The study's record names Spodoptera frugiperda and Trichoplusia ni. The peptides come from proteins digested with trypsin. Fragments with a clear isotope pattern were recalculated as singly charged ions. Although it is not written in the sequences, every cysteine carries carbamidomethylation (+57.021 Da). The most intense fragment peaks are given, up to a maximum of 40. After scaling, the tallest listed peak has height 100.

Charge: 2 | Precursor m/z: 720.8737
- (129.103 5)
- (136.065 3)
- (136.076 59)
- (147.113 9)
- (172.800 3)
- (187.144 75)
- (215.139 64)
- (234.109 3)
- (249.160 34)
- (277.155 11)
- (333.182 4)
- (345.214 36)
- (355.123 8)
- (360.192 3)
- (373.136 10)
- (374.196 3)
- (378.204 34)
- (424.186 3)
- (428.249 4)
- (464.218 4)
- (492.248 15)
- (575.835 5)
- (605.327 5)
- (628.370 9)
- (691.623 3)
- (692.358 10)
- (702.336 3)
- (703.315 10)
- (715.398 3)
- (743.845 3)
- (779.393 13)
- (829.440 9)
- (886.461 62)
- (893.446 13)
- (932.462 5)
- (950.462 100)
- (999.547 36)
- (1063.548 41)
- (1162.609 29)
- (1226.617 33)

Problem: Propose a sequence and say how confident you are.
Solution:
* TLYLGNSSLM(ox)PTK (0.99)

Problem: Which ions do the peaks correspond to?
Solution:
129.103 → y1-H2O
136.076 → Y immonium
147.113 → y1
187.144 → a2
215.139 → b2
249.160 → internal LY-CO
277.155 → internal LY
345.214 → y3
360.192 → b3-H2O
378.204 → b3
428.249 → y4-CH4SO
492.248 → y4
605.327 → y5
628.370 → y6-CH4SO
692.358 → y6
715.398 → y7-CH4SO
779.393 → y7
829.440 → y8-CH4SO
886.461 → y9-CH4SO
893.446 → y8
932.462 → b9-NH3
950.462 → y9
999.547 → y10-CH4SO
1063.548 → y10
1162.609 → y11-CH4SO
1226.617 → y11

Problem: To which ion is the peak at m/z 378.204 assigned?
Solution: m/z: 378.204 | Ion: b3 | Description: the first 3 residues (TLY), charge 1+

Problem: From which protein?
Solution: SFRICE_006151 (SFRICE_006151, A0A2H1W3D2, Spodoptera frugiperda), residues 1207 to 1219 (other genes whose proteins hold it: 2).